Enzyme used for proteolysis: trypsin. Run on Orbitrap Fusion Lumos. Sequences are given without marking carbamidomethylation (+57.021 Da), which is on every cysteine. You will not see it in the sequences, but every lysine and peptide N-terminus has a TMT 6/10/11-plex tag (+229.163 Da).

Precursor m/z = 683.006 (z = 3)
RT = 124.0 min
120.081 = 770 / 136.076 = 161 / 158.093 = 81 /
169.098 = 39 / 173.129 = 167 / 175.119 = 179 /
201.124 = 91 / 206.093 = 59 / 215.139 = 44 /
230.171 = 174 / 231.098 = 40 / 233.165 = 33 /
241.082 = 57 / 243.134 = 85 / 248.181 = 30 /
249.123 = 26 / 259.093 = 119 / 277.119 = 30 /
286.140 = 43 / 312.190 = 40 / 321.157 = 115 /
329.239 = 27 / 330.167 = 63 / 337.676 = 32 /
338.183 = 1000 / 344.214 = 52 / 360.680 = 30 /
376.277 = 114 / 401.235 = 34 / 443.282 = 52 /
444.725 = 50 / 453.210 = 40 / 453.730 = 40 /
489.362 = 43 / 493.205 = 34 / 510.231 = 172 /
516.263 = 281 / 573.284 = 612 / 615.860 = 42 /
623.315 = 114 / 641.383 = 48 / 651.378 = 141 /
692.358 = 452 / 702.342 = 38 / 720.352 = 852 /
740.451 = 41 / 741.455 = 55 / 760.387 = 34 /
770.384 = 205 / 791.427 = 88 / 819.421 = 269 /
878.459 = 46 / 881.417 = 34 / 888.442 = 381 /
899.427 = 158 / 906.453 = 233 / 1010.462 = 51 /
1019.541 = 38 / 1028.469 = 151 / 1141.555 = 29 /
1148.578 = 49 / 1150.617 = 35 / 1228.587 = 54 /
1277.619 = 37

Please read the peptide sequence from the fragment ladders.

At charge 3+, a precursor m/z of 683.006 gives a neutral mass of 2045.996 Da.

Here is the y series, read from the C-terminus and starting from water plus a proton (19.018):
y1 175.119: +156.101 = R
y2 338.183: +163.064 = Y
y3 453.210: +115.027 = D
y4 510.231: +57.021 = G
y5 623.315: +113.084 = L/I
y6 770.384: +147.069 = F
y7 899.427: +129.043 = E
y8 1028.469: +129.042 = E
y9 1141.555: +113.086 = L/I
y10 1228.587: +87.032 = S
Subtract the last y ion from the whole peptide (MH+): 818.42 = residues not identified by this step

b series, read from the N-terminus, starting from a proton (1.007):
b1 344.214: +343.207 = N with the terminal +229.16
b2 401.235: +57.021 = G
b3 516.263: +115.028 = D
b4 573.284: +57.021 = G
b5 720.352: +147.068 = F
b6 819.421: +99.069 = V
b7 906.453: +87.032 = S
b8 1019.541: +113.088 = L/I
b9 1148.578: +129.037 = E
b10 1277.619: +129.041 = E

Sequence matched: NGDGFVSLEEFLGDYR (theoretical mass 2045.990 Da). Note that the steps do not separate L from I.

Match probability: 99%
Fragment ions:
ion	m/z
F immonium	120.08
Y immonium	136.08
y1-NH3	158.09
SL-CO internal	173.13
y1	175.12
SL internal	201.12
LE-CO internal	215.14
intact tag	230.17
EE-CO internal	231.10
EE-H2O internal	241.08
LE internal	243.13
EF-CO internal	249.12
EE internal	259.09
EF internal	277.12
LGD internal	286.14
y2-NH3	321.16
SLE internal	330.17
y2	338.18
b1	344.21
b2	401.24
y3	453.21
y4-NH3	493.21
y4	510.23
b3	516.26
b4	573.28
y5	623.32
a5	692.36
b5-H2O	702.34
b5	720.35
y6	770.38
a6	791.43
b6	819.42
a7	878.46
y7-H2O	881.42
b7-H2O	888.44
y7	899.43
b7	906.45
y8-H2O	1010.46
b8	1019.54
y8	1028.47
y9	1141.56
b9	1148.58
y10	1228.59
b10	1277.62